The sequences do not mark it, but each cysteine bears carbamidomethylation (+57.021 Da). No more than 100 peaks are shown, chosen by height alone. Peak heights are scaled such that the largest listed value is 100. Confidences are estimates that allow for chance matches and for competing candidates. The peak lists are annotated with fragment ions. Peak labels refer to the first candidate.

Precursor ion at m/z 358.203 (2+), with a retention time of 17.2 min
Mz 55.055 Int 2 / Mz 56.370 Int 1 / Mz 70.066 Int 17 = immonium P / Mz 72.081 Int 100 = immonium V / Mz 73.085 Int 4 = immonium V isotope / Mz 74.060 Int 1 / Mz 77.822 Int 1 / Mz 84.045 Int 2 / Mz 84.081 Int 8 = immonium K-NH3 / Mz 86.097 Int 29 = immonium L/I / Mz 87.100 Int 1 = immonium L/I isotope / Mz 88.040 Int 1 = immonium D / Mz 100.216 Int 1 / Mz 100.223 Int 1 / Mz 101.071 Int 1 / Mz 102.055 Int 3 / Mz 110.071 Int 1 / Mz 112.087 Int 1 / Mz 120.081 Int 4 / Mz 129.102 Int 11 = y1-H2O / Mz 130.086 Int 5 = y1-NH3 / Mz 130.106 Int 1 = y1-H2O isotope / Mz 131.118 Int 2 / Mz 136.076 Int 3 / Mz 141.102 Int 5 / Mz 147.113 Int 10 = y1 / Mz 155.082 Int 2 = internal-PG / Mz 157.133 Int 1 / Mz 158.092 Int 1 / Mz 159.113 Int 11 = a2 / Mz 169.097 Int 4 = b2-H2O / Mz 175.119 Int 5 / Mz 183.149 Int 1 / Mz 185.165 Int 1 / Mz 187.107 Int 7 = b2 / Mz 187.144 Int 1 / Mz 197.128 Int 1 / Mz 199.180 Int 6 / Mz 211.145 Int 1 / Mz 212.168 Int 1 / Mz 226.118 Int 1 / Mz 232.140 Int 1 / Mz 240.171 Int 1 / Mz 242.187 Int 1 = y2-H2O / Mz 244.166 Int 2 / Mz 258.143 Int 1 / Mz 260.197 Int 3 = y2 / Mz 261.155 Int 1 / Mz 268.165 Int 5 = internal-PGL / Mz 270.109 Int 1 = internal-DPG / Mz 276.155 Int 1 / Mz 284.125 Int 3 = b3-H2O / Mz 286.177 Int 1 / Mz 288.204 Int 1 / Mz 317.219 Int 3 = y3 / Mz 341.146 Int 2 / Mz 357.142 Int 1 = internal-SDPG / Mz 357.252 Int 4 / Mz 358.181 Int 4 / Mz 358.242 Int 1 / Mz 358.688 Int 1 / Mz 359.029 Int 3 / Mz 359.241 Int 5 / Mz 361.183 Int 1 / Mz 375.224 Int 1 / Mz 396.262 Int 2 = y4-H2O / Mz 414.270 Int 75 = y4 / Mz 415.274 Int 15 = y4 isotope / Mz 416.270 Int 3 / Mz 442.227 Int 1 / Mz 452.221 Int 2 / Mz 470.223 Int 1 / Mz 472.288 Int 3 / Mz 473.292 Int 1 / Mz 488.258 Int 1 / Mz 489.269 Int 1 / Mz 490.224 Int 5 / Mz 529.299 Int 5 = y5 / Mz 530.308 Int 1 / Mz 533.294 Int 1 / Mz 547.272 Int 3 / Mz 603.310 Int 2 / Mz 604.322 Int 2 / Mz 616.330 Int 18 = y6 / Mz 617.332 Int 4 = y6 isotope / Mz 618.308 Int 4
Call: VSDPGLK
Confidence: 0.99
Also possible: none
Modified residues: none
Chemical formula: C31H54N8O11
Calculated mass: 714.3912 Da
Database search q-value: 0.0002
Stretches of unproven order: none

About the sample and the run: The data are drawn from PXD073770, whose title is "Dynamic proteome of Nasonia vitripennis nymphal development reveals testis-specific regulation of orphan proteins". organism=Nasonia vitripennis. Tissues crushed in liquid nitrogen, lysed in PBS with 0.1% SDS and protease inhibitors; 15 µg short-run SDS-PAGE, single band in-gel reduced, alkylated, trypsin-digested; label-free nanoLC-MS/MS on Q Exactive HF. The digestion used trypsin. The peptides were measured on Q Exactive HF.